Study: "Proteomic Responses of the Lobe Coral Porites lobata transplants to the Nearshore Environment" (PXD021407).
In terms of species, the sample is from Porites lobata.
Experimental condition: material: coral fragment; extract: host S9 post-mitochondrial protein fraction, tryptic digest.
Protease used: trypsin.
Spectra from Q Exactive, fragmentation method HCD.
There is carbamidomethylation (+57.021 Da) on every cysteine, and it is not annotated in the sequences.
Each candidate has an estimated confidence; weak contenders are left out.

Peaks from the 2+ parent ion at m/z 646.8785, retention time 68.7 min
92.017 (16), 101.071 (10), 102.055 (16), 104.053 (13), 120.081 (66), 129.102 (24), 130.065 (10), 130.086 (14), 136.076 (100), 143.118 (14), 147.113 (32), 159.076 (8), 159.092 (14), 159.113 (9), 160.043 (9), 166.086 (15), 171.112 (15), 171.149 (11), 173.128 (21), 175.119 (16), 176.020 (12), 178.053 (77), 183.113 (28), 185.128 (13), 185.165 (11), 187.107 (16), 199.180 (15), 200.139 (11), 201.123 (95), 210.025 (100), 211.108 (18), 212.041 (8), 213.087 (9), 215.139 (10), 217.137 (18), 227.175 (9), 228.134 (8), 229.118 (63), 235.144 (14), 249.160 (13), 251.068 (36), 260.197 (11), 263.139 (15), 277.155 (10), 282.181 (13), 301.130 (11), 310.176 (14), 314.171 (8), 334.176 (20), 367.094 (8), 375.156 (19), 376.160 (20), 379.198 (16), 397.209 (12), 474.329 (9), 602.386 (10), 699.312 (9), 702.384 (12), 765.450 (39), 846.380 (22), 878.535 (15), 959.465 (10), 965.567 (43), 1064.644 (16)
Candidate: EVVSLYQTLIK (almost certain, 99%)
Modifications: none
Elemental formula: C60H101N13O18
Share of listed intensity explained: 39%
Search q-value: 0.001
Taxon: Porites lobata
Residues the ladder does not order: E1-V2, T8-L9
Annotation: 101.071 (Imm-Q); 102.055 (a1); 129.102 (y1-H2O); 130.086 (y1-NH3); 136.076 (Imm-Y); 147.113 (y1); 201.123 (a2); 211.108 (b2-H2O); 229.118 (b2); 260.197 (y2); 310.176 (b3-H2O); 397.209 (b4-H2O); 474.329 (y4); 602.386 (y5); 765.450 (y6); 878.535 (y7); 965.567 (y8); 1064.644 (y9)